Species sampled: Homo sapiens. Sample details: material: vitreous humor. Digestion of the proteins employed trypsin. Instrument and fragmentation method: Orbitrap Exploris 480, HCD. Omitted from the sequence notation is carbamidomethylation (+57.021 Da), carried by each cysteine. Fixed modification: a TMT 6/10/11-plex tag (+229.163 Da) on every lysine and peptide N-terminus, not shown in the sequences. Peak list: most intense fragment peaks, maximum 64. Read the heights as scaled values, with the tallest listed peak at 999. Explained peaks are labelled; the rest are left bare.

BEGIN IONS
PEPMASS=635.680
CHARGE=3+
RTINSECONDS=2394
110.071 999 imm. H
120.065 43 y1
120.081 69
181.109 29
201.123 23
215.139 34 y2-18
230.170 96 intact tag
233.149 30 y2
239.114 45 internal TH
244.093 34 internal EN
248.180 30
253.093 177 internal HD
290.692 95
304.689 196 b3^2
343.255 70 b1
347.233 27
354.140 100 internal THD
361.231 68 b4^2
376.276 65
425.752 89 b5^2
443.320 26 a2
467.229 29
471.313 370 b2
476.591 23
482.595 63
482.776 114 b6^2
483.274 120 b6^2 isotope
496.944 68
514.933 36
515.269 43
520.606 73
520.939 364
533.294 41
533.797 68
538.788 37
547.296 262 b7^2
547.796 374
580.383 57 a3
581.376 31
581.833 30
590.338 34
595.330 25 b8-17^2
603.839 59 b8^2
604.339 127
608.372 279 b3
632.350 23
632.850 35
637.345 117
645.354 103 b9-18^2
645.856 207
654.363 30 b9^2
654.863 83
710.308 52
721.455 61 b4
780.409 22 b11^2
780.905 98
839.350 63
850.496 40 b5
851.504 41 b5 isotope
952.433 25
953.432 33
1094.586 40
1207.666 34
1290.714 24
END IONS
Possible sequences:
1) LQHLENELTHDIIT, confident
Modified residues: only the fixed ones; Cleavages seen: 12 of 13; From protein: Alpha-1-antitrypsin (SERPINA1, P01009); Protein positions: 284-297; Measured neutral mass: 1904.018 Da; Specificity: one end was not made by the enzyme; Order taken from the database: H10-D11